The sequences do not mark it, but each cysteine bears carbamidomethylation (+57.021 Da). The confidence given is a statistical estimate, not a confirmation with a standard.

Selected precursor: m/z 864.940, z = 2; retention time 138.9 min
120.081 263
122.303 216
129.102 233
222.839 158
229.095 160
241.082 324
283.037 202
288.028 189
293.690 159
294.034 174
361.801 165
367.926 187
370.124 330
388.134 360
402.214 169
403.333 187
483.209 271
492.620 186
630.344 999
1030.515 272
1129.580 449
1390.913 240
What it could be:
1. EEELVVWVDPLDGTK	very likely, 90%
Modified residues: none
Molecular formula: C78H121N17O27
Intensity explained: 55%
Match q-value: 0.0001
Organism: Sparus aurata
Neutral mass: 1727.865 Da
Annotation: 129.10: y_1-H2O, 241.08: b_2-H2O, 370.12: b_3-H2O, 388.13: b_3, 483.21: b_4-H2O, 630.34: y_6, 1030.52: y_9, 1129.58: y_10

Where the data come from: The sample comes from Sparus aurata. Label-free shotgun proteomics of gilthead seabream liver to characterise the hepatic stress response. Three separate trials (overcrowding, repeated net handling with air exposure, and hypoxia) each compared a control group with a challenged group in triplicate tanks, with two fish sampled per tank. Sample conditions: material: liver; trial: net handling; time: 45 days. Cleavage enzyme: trypsin. MS/MS acquired on Q Exactive.